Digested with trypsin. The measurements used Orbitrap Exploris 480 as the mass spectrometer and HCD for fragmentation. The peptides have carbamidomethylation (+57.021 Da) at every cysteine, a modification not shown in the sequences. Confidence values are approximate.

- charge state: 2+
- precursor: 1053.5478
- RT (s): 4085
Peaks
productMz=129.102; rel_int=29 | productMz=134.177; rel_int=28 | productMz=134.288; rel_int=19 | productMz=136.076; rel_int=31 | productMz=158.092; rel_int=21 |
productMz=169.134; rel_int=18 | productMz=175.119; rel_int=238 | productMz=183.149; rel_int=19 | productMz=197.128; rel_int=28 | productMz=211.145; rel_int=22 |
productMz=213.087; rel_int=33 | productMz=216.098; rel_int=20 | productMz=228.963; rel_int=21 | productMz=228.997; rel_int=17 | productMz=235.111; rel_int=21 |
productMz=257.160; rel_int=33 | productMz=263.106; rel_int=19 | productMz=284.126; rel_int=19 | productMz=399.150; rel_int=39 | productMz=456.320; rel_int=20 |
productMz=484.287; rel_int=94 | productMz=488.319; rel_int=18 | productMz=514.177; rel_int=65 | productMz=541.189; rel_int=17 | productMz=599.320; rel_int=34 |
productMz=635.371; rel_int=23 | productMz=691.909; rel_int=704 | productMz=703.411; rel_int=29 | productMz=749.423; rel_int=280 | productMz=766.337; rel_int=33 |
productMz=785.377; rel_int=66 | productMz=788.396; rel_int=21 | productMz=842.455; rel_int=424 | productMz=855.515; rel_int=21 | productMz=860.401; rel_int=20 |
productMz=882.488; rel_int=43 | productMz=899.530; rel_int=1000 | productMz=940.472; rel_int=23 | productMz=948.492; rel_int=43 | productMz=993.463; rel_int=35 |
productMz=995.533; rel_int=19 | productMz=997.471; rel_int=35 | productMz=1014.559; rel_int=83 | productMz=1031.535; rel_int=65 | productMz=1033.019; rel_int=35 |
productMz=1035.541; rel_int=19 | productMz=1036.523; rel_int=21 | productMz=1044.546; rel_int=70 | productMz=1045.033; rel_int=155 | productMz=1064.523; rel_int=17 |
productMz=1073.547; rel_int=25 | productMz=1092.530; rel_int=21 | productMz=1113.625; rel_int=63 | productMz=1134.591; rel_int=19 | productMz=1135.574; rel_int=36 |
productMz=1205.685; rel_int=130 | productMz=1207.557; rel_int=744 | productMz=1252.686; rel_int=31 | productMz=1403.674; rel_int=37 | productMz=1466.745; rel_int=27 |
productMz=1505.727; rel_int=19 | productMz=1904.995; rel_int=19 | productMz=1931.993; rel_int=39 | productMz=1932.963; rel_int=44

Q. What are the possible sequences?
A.
1) [Gln->pyro-Glu]-QVPDADDLRVDPVTNTLVR | 99%

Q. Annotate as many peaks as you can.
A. 899.530 (y8), 1207.557 (b11), 691.909 (y12^2), 842.455 (y15^2), 749.423 (y13^2), 175.119 (y1), 1045.033 (precursor-NH3^2), 484.287 (int DLRV), 1014.559 (y9), 1044.546 (precursor-H2O^2), 514.177 (int PDADD), 1113.625 (y10), 948.492 (y17^2), 399.150 (int PDAD), 1403.674 (b13), 993.463 (b9), 213.087 (int PD), 257.160 (y2-NH3), 703.411 (y6), 197.128 (int VP), 635.371 (y11^2), 1092.530 (b10), 158.092 (y1-NH3), 216.098 (int TN), 284.126 (int PDA), 169.134 (int VP-CO), 488.319 (y4)

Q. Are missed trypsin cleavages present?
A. 1: after R9.

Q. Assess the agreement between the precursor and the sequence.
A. Calculated m/z 1053.5449 implies an error of +2.7 ppm.